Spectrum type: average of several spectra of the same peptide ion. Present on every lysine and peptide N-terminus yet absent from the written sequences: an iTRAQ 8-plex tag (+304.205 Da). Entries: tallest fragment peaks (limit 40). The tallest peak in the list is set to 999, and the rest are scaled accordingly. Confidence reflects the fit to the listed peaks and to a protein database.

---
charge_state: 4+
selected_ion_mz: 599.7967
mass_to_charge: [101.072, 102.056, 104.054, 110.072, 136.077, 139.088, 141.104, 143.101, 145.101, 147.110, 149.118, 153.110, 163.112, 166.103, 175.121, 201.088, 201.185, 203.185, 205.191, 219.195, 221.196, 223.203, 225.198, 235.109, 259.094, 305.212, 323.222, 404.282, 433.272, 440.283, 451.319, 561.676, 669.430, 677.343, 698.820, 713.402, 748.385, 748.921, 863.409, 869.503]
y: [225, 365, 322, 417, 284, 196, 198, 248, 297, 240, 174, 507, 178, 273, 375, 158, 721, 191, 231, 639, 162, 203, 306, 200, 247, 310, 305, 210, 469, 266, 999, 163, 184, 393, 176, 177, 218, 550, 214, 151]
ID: QEDAN[Deamidated]FSNNAMAEAFK
Match confidence: fair, 70%
Close rivals: QEDANFSN[Deamidated]NAMAEAFK - speculative, 10%; QEDANFSNN[Deamidated]AMAEAFK - speculative, 10%
Protein match: Small ribosomal subunit protein bS1 (rpsA, P0AG67)
Position in protein: 537-552
Assignments (best match):
ion	m/z
imm Q	101.07
imm E	102.06
imm M	104.05
intact tag	305.21
b1	433.27
y1	451.32
y3	669.43
b3	677.34
b4	748.39
b5	863.41
y5	869.50

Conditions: The sample under study is from Escherichia coli. Ions fragmented via HCD.